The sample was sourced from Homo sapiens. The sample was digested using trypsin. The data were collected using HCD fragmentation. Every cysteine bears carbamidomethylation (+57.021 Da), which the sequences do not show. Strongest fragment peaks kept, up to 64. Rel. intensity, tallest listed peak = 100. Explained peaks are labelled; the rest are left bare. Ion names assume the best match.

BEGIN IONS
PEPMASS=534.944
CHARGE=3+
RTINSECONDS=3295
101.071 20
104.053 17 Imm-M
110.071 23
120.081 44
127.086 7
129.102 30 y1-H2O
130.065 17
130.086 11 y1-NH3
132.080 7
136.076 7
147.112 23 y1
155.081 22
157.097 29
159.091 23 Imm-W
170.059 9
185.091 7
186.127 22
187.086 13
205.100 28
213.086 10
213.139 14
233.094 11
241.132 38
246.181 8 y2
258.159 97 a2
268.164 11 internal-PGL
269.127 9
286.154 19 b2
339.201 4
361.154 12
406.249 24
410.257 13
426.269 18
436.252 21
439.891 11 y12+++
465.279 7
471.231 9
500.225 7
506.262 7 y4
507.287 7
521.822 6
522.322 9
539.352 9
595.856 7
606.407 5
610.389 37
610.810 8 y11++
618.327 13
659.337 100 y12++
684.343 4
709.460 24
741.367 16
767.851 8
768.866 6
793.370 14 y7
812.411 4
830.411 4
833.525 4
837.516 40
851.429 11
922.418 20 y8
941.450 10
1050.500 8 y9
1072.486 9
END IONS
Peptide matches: {"WVPGLKESAEEMVK": "near certain, 99%"}
Matched intensity: 37% | Neutral mass: 1601.810 Da | Stretches of unproven order: W1-V2, G4-L5, S8-E10, E11-M12